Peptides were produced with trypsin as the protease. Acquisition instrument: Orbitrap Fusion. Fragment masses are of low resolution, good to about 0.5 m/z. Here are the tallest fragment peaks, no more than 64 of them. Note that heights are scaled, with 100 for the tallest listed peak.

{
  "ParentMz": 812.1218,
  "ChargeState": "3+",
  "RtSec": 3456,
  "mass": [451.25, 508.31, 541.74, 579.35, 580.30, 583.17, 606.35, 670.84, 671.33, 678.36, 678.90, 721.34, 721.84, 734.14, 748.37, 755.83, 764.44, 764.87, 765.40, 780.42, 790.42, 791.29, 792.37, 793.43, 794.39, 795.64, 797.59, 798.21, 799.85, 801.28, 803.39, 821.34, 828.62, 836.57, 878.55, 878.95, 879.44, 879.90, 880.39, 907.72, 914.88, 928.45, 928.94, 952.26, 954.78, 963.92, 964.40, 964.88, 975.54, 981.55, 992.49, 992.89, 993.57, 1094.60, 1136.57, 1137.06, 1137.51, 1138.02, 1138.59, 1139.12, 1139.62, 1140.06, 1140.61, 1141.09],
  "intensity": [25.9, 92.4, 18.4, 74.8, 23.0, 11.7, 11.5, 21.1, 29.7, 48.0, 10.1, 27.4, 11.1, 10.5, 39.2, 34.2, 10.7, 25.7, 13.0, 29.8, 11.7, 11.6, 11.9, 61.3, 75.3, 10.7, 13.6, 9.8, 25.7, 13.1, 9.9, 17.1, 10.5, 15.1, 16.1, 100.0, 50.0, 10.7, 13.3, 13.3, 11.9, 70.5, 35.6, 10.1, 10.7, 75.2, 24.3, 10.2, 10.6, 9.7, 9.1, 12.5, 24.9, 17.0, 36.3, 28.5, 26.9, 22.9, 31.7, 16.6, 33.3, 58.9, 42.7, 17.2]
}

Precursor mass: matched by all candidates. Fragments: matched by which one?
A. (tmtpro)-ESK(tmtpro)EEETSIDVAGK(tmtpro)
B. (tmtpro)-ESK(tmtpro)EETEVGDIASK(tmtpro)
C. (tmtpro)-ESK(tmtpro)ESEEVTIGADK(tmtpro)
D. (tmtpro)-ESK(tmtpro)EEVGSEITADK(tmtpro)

Answer: A
Per candidate, the matched b and y ions number 17 for A, 7 for B, 4 for C and 5 for D.

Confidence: 99%
Fragment annotation: 451.25 y1 | 508.31 y2 | 541.74 b4 2+ | 579.35 y3 | 580.30 y3 isotope | 606.35 b5 2+ | 670.84 b6 2+ | 678.36 y4 | 721.34 b7 2+ | 755.83 b8-H2O 2+ | 764.87 b8 2+ | 793.43 y5 | 821.34 b9 2+ | 878.95 b10 2+ | 928.45 b11 2+ | 963.92 b12 2+ | 993.57 y7 | 1094.60 y8